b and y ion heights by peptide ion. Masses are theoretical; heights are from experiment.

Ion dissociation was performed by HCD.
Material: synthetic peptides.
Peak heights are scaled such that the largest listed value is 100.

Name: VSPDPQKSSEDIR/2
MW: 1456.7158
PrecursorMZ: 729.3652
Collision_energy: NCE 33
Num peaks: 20
175.119 7 y1
187.108 8 b2
288.203 100 y2
399.187 2 b4
403.230 3 y3
417.719 2 y7++
481.749 2 y8++
530.275 95 y9++
532.273 1 y4
587.789 7 y10++
619.305 5 y5
636.315 71 y11++
679.831 33 y12++
706.337 26 y6
834.432 22 y7
962.490 6 y8
1059.543 40 y9
1170.527 14 b11
1174.570 4 y10
1271.623 7 y11

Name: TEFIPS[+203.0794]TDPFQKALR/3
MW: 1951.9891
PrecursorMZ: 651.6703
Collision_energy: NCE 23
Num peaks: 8
231.098 29 b2
378.166 39 b3
430.261 3 y7++
491.250 13 b4
731.880 100 y11++
788.422 13 y12++
859.515 3 y7
861.957 32 y13++

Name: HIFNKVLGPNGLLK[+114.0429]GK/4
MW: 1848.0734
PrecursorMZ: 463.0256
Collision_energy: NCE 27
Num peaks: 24
147.113 18 y1
204.134 20 y2
251.150 23 b2
280.182 14 y4++
370.216 13 b6++
393.221 10 b11+++
398.219 3 b3
426.758 13 b7++
446.272 79 y3
455.269 23 b8++
470.782 4 y8++
499.293 3 y9++
503.795 3 b9++
555.835 3 y10++
559.356 100 y4
560.817 7 b10++
589.327 66 b11++
640.357 9 b5
645.870 20 b12++
672.440 7 y5
702.411 4 b13++
729.462 8 y6
852.509 4 b7
909.531 6 b8

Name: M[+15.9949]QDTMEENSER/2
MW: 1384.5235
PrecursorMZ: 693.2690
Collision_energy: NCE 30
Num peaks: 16
175.119 11 y1
276.101 40 b2
304.162 5 y2
391.128 26 b3
391.194 12 y3
447.685 1 y7++
492.176 14 b4
505.237 23 y4
623.216 3 b5
634.279 38 y5
752.259 3 b6
763.322 61 y6
894.362 55 y7
995.410 68 y8
1110.437 100 y9
1238.495 13 y10

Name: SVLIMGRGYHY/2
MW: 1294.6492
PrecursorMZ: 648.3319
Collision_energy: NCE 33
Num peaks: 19
182.081 15 y1
187.108 70 b2
300.192 63 b3
319.140 27 y2
413.276 6 b4
498.740 19 y8++
539.225 4 y4
555.282 55 y9++
557.795 16 b10++
604.816 5 y10++
695.326 3 y5
752.347 43 y6
757.439 3 b7
814.460 7 b8
883.388 100 y7
977.524 42 b9
996.472 75 y8
1109.556 55 y9
1114.583 3 b10

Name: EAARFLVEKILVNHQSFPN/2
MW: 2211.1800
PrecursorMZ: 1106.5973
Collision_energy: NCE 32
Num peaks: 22
133.061 6 y1
230.114 60 y2
377.182 19 y3
428.225 9 b4
575.294 7 b5
688.378 16 b6
729.331 23 y6
787.446 15 b7
810.965 80 b14++
843.374 13 y7
874.994 84 b15++
916.489 32 b8
918.510 60 b16++
942.443 8 y8
992.044 100 b17++
1040.571 10 b18++
1044.584 30 b9
1157.668 30 b10
1270.752 31 b11
1369.820 46 b12
1483.863 34 b13
1620.922 16 b14

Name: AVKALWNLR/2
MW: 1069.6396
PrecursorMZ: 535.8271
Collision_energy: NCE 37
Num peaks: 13
171.113 5 b2
175.119 10 y1
288.203 3 y2
299.208 2 b3
370.245 11 b4
402.246 7 y3
450.774 19 y7++
483.329 2 b5
500.309 2 y8++
588.325 32 y4
701.409 50 y5
772.446 100 y6
900.541 41 y7

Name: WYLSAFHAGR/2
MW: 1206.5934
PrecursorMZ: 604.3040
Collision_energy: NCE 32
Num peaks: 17
175.119 6 y1
232.140 5 y2
294.156 2 y5++
303.178 11 y3
329.675 2 y6++
350.150 37 b2
373.191 8 y7++
429.733 14 y8++
440.236 15 y4
463.234 5 b3
511.264 7 y9++
587.305 24 y5
621.303 1 b5
658.342 21 y6
745.374 78 y7
858.458 100 y8
1021.521 28 y9

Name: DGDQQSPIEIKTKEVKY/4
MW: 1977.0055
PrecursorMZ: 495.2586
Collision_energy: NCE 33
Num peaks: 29
173.056 36 b2
182.081 74 y1
288.083 38 b3
310.176 46 y2
333.695 2 y5++
336.874 3 y8+++
384.219 5 y6++
409.245 16 y3
416.141 44 b4
417.583 2 y10+++
448.266 13 y7++
449.934 100 y11+++
478.945 19 y12+++
504.808 32 y8++
538.287 7 y4
544.200 36 b5
564.317 2 y14+++
569.329 58 y9++
625.871 42 y10++
631.232 16 b6
666.382 8 y5
674.398 92 y11++
717.914 21 y12++
728.285 3 b7
767.430 13 y6
781.943 2 y13++
895.525 11 y7
1008.609 7 y8
1137.651 7 y9

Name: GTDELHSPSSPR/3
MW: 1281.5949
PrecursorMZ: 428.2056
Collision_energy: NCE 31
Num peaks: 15
159.076 31 b2
175.119 27 y1
272.148 12 y5++
272.172 6 y2
315.664 3 y6++
359.204 8 y3
384.193 37 y7++
440.735 11 y8++
446.236 14 y4
505.257 12 y9++
543.289 100 y5
562.770 71 y10++
630.321 95 y6
767.379 26 y7
880.464 2 y8

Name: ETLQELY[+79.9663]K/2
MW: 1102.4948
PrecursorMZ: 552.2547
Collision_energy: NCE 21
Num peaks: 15
147.113 12 y1
231.098 21 b2
344.182 6 b3
380.667 28 y5++
390.142 55 y2
437.210 67 y6++
472.240 7 b4
487.733 9 y7++
503.227 68 y3
601.283 4 b5
632.269 100 y4
714.367 3 b6
760.328 45 y5
873.412 39 y6
974.459 3 y7

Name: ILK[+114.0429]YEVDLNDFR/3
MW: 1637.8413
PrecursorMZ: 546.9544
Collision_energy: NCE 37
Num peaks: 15
175.119 13 y1
227.175 9 b2
322.187 100 y2
437.214 13 y3
469.313 15 b3
551.257 46 y4
632.377 3 b4
664.341 43 y5
706.844 2 y10++
761.419 9 b5
779.368 56 y6
878.437 18 y7
975.515 4 b7
1007.479 17 y8
1170.543 15 y9

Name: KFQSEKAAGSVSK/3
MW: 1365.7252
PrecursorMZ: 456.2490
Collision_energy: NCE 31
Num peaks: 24
147.113 50 y1
234.145 65 y2
276.171 12 b2
310.174 6 y7++
333.213 9 y3
374.222 18 y8++
404.229 15 b3
410.222 35 b7++
420.245 9 y4
445.740 9 b8++
474.251 6 b9++
477.267 68 y5
482.259 15 y10++
491.261 6 b4
517.767 6 b10++
546.288 32 y11++
548.304 100 y6
610.817 18 b12++
619.341 88 y7
619.822 100 y12++
747.436 12 y8
748.399 15 b6
819.436 3 b7
963.511 15 y10